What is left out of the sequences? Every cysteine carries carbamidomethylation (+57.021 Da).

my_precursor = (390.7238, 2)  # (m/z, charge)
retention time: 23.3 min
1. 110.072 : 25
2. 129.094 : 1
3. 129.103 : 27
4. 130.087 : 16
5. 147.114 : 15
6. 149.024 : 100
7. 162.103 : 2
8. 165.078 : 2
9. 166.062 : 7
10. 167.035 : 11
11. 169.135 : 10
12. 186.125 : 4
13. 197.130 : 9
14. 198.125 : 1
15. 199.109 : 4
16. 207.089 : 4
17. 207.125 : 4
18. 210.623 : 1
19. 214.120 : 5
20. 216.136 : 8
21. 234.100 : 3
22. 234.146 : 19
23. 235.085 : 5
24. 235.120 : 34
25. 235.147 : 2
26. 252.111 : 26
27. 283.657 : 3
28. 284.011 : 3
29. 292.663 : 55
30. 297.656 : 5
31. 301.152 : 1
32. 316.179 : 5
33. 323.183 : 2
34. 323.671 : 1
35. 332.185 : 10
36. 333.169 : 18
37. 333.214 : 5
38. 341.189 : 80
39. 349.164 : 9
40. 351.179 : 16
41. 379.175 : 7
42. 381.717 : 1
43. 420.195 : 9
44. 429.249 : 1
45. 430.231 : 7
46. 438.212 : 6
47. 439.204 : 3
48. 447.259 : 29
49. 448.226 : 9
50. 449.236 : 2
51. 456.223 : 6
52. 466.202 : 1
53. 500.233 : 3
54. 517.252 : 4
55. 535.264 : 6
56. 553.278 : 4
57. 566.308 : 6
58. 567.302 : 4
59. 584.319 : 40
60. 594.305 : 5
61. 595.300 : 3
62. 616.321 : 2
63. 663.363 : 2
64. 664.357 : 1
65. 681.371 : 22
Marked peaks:
147.114,y1 +K
234.146,y2 +S
333.214,y3 +V
447.259,y4 +N
584.319,y5 +H
292.663,y5 2+
681.371,y6 +P
341.189,y6 2+
197.130,b2 +VP
129.103,y1-H2O
130.087,y1-NH3
216.136,y2-H2O
429.249,y4-H2O
430.231,y4-NH3
566.308,y5-H2O
283.657,y5-H2O 2+
663.363,y6-H2O
332.185,y6-H2O 2+
316.179,b3-H2O
616.321,b6-H2O
169.135,a2
381.717,prec-H2O 2+
186.125,internal NV-CO
207.125,internal PH-CO
214.120,internal NV
235.120,internal PH
252.111,internal HN
301.152,internal NVS
349.164,internal PHN
351.179,internal HNV
438.212,internal HNVS
535.264,internal PHNVS
110.072,immonium H
Leading candidate: VPHNVSK, 99%
Bond coverage: 6 of 6; Protein match: Enhancer of mRNA-decapping protein 3 (EDC3, Q96F86); Protein positions: 263-269; Organism: Homo sapiens; Neutral mass: 779.433 Da; Order not fixed by the main ion series: none

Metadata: This one is from Homo sapiens. Spectra were acquired by HCD fragmentation.